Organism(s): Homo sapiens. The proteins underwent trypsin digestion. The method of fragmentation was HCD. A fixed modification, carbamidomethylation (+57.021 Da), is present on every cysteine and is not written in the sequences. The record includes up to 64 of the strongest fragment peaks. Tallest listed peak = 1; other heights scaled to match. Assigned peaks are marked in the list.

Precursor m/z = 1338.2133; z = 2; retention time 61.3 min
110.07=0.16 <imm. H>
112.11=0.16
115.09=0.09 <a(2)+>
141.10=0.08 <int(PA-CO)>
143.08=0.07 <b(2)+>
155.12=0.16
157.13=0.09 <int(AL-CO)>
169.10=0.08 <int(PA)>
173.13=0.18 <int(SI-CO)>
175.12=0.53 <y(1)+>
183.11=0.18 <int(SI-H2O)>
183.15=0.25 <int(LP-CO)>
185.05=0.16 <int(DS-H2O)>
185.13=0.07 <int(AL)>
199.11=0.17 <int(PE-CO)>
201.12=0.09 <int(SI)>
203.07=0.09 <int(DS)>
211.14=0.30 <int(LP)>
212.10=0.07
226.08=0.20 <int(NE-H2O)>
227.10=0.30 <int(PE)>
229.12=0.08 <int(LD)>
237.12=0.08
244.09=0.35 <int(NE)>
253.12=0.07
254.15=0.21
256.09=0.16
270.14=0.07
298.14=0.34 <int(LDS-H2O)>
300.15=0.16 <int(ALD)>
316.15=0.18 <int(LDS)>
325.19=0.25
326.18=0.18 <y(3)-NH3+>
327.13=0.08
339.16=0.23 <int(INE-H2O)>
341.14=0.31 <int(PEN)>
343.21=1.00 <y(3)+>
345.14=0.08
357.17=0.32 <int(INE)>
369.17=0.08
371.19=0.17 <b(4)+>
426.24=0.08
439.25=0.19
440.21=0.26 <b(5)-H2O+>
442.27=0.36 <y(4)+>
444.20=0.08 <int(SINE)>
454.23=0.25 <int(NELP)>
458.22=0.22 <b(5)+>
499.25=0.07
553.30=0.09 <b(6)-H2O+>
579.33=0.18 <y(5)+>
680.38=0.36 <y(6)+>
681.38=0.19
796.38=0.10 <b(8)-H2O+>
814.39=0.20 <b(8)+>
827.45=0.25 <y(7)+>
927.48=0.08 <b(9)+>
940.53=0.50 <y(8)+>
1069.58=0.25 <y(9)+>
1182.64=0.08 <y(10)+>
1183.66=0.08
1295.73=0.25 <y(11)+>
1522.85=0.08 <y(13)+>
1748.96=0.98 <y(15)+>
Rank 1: AALDSINELPENILLELFTHVPAR
Reliability: 99%
Mods: none; Molecular formula: C121H195N31O37; Matched intensity: 84%; Bond coverage: 16 of 23; From protein: F-box only protein 6 (FBXO6, Q9NRD1); Residues: 8-31; Neutral mass: 2674.412 Da